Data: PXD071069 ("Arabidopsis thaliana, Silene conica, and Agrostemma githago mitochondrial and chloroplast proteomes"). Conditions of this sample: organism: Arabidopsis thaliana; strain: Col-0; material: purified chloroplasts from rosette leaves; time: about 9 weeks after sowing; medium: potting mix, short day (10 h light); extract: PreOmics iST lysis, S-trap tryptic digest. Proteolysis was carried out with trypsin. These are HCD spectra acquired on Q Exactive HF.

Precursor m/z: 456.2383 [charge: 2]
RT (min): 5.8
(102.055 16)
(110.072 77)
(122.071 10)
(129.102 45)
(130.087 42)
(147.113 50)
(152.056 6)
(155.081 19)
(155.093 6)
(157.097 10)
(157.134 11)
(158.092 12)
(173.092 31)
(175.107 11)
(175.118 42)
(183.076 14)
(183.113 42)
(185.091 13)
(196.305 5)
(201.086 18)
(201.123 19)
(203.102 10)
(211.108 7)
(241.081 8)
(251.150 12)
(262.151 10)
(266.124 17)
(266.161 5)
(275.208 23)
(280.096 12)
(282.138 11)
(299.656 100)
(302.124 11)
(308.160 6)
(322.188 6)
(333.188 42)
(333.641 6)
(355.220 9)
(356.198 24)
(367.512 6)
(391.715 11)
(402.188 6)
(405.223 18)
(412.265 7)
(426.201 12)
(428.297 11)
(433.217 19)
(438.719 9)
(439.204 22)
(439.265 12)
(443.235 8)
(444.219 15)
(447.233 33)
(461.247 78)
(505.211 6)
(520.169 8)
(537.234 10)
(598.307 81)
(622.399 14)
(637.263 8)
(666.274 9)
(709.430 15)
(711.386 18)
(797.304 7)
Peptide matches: {"EALHQASR": "confident"}
Precursor error: -0.0 ppm | Share of listed intensity explained: 54% | Protein: DNA-directed RNA polymerase subunit alpha (rpoA, P56762) | Observed mass: 910.462 Da | Stretches of unproven order: none
Ion assignments: 175.118 y1, 262.151 y2, 333.188 y3, 461.247 y4, 598.307 y5, 299.656 y5²⁺, 711.386 y6, 356.198 y6²⁺, 391.715 y7²⁺, 201.086 b2, 158.092 y1-NH3, 443.235 y4-H2O, 444.219 y4-NH3, 183.076 b2-H2O, 433.217 b4-H2O, 102.055 a1, 173.092 a2, 447.233 precursor-H2O²⁺, 251.150 LH internal, 266.124 HQ internal, 322.188 ALH internal, 110.072 immonium H